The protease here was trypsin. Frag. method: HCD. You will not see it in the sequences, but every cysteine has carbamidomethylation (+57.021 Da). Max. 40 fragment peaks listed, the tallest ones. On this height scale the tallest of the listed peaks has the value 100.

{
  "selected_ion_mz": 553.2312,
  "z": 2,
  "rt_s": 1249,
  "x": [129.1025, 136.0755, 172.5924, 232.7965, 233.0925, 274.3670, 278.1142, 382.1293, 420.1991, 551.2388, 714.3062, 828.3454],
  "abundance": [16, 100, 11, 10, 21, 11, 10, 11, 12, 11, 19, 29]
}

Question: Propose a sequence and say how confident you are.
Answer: YNNYMMNR
P(correct): 99%
Other contenders: n/a

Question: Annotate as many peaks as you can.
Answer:
- 136.08: imm Y
- 828.35: y6
- 714.31: y5
- 420.20: y3
- 551.24: y4
- 278.11: b2

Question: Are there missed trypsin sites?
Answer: None present.

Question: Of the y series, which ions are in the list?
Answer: y3, y4, y5 and y6.

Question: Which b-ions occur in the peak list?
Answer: b2.